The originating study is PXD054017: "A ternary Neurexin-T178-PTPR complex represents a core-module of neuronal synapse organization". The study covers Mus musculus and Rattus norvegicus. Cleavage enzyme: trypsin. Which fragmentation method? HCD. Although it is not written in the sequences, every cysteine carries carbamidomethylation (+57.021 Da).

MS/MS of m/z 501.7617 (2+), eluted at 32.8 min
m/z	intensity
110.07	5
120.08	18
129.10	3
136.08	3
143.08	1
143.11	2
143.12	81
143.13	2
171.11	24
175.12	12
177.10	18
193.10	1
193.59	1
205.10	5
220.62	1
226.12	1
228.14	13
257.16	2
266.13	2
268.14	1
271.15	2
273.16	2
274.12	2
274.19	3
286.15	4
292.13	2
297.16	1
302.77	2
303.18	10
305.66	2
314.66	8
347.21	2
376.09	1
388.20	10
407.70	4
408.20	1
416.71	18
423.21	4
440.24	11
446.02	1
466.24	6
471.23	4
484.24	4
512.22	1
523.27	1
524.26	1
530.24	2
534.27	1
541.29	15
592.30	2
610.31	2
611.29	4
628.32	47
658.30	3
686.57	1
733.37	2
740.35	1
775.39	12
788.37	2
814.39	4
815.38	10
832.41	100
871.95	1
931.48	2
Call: AVGFSTHQR
Probability: 99%
Modified residues: none | Formula: C43H67N15O13 | Calculated monoisotopic mass: 1001.5043 Da | Mass error: +4.6 ppm | Matched intensity: 88% | Bond coverage: 8 of 8 | Peptide ends: one end was not made by the enzyme
Interpreted peaks: 832.41 -> y7 | 143.12 -> a2 | 628.32 -> y5 | 171.11 -> b2 | 416.71 -> y7^2+ | 120.08 -> immonium F | 177.10 -> internal GF-28 | 541.29 -> y4 | 228.14 -> b3 | 175.12 -> y1 | 775.39 -> y6 | 440.24 -> y3 | 388.20 -> y6^2+ | 815.38 -> y7-17 | 303.18 -> y2 | 314.66 -> y5^2+ | 466.24 -> y8^2+ | 205.10 -> internal GF | 110.07 -> immonium H | 286.15 -> y2-17 | 407.70 -> y7-18^2+ | 611.29 -> y5-17 | 423.21 -> y3-17 | 931.48 -> y8 | 610.31 -> y5-18 | 274.12 -> internal GFS-18 | 271.15 -> y4^2+ | 305.66 -> y5-18^2+ | 292.13 -> internal GFS | 266.13 -> internal HQ | 524.26 -> y4-17 | 523.27 -> y4-18 | 408.20 -> y7-17^2+